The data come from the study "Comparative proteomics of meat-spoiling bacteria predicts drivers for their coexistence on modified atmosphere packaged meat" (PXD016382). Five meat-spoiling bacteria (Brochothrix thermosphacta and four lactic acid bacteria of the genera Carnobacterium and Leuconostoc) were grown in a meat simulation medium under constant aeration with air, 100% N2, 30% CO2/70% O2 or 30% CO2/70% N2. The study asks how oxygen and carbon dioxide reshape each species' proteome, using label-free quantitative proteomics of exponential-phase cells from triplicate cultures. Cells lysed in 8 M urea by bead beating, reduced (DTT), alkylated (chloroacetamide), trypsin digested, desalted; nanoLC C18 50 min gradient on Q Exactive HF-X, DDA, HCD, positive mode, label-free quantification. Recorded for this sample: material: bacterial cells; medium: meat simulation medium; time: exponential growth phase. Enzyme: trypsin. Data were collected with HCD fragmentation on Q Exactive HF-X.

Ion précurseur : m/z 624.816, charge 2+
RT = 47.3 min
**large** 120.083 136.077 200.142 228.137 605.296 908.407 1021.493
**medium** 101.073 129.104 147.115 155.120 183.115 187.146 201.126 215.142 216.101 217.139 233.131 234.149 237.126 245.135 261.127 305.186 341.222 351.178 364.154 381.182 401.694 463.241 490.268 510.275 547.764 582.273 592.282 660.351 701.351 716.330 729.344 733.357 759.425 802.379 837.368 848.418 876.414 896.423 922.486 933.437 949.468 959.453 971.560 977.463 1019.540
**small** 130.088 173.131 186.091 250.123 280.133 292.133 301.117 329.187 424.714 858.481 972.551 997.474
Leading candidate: NIIANMEGQMK
Certainty: confident
Other contenders: none close
Formula: C51H89N15O17S2
Theoretical neutral mass: 1247.6002 Da
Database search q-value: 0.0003
Observed mass: 1247.617 Da
Residues whose order the peaks leave open: N1-I2, N5-M6, G8-M10
Peak labels: imm Q (101.073), y1-H2O (129.104), y1-NH3 (130.088), y1 (147.115), a2 (200.142), b2 (228.137), y2-NH3 (261.127), b3 (341.222), y4 (463.241), y5 (592.282), y7 (837.368), y8 (908.407), y9 (1021.493)
Looks chimeric with: EVPYVNAWAAK/2 at m/z 624.33, with y6 (660.351), y7 (759.425), y8 (922.486), y9 (1019.540)